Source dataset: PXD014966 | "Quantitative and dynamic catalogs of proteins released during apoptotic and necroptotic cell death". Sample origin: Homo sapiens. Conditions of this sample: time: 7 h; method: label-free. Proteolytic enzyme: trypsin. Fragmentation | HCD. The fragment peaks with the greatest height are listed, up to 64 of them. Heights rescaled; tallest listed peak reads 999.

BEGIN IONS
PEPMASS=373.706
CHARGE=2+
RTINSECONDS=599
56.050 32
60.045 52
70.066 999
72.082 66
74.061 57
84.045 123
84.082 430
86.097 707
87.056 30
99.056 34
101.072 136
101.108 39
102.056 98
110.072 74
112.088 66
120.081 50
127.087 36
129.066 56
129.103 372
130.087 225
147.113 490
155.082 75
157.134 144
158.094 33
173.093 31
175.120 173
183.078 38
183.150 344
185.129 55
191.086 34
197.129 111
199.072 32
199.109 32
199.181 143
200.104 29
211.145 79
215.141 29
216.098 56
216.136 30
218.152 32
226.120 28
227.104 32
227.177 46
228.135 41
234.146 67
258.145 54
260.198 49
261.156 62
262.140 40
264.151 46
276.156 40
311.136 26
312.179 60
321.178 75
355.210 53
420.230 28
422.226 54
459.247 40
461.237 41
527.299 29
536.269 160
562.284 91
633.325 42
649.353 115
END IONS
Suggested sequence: PLNTSSK
Confidence: 0.90
Not ruled out: LATAQDK, probability 0.05
Chemical formula: C31H55N9O12
Calculated monoisotopic mass: 745.3970 Da
Bond coverage: 6 of 6
Fragment assignments (first sequence): 147.11 -> y1+ +K, 234.15 -> y2+ +S, 321.18 -> y3+ +S, 422.23 -> y4+ +T, 536.27 -> y5+ +N, 649.35 -> y6+ +L, 211.15 -> b2+ +PL, 129.10 -> y1-H2O+, 130.09 -> y1-NH3+, 216.14 -> y2-H2O+, 183.15 -> a2+, 216.10 -> int. NT, 228.14 -> int. LN, 60.05 -> immonium S, 70.07 -> immonium P, 74.06 -> immonium T, 84.08 -> immonium K-NH3, 86.10 -> immonium L/I, 87.06 -> immonium N, 101.11 -> immonium K